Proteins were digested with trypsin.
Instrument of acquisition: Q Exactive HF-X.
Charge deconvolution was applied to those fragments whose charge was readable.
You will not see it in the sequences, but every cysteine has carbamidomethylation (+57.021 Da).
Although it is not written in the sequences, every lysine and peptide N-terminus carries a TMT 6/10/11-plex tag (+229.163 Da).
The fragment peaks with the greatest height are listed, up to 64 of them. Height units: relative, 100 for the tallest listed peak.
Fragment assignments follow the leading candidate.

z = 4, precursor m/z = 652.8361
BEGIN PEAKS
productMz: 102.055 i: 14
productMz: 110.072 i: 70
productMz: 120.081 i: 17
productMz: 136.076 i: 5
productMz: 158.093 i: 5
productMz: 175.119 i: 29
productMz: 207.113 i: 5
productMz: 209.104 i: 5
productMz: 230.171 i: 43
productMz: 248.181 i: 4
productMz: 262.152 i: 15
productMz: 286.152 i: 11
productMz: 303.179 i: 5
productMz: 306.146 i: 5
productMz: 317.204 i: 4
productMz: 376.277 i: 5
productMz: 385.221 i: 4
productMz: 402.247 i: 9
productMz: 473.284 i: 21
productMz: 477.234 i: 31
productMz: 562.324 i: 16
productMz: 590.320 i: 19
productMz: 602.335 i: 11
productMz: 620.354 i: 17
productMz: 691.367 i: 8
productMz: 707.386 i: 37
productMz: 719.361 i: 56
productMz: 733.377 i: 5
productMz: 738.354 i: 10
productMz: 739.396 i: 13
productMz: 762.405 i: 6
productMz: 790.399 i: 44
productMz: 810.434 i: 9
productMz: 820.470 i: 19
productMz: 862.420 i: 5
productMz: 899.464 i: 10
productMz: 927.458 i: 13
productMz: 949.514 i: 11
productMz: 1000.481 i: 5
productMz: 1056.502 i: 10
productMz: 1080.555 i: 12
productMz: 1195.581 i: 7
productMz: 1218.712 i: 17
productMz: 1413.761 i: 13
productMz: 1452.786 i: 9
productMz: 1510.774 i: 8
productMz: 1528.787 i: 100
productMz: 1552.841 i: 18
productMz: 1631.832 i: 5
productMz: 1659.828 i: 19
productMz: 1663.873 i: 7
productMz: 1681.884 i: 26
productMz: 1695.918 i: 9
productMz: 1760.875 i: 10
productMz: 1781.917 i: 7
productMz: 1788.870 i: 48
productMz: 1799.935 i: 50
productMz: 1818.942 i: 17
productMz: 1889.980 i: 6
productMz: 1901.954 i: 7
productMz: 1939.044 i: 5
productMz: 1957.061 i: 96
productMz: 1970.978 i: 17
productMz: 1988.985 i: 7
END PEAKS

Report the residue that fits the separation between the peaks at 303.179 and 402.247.
The interval measures 99.068 and matches valine (V), residue mass 99.068.

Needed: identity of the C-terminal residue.
Arginine (R)

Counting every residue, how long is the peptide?
The peptide is 18 residues long.

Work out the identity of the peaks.
175.119 is y1 +R, 303.179 is y2 +Q, 402.247 is y3 +V, 473.284 is y4 +A, 620.354 is y5 +F, 707.386 is y6 +S, 820.470 is y7 +L, 949.514 is y8 +E, 1080.555 is y9 +M, 1195.581 is y10 +D, 1552.841 is y11 +K, 1681.884 is y12 +E, 1818.942 is y13 +H, 1889.980 is y14 +A, 317.204 is b1 +S, 477.234 is b2 +C, 590.320 is b3 +I, 719.361 is b4 +E, 790.399 is b5 +A, 927.458 is b6 +H, 1056.502 is b7 +E, 1413.761 is b8 +K, 1528.787 is b9 +D, 1659.828 is b10 +M, 1788.870 is b11 +E, 1901.954 is b12 +L, 1988.985 is b13 +S, 158.093 is y1-NH3, 286.152 is y2-NH3, 385.221 is y3-NH3, 1663.873 is y12-H2O, 1510.774 is b9-H2O, 1970.978 is b13-H2O, 562.324 is a3, 691.367 is a4, 762.405 is a5, 899.464 is a6, 1631.832 is a10, 1760.875 is a11, 209.104 is int. AH, 306.146 is int. SFA, 602.335 is int. EKD, 733.377 is int. EKDM, 739.396 is int. HEKD, 102.055 is E immonium, 110.072 is H immonium, 120.081 is F immonium, 230.171 is whole tag

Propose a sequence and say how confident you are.
SCIEAHEKDMELSFAVQR - 0.99

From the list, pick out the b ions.
b1, b2, b3, b4, b5, b6, b7, b8, b9, b10, b11, b12 and b13.

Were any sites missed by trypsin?
The number of missed sites is 1: after K8.

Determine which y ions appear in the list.
y1, y2, y3, y4, y5, y6, y7, y8, y9, y10, y11, y12, y13 and y14.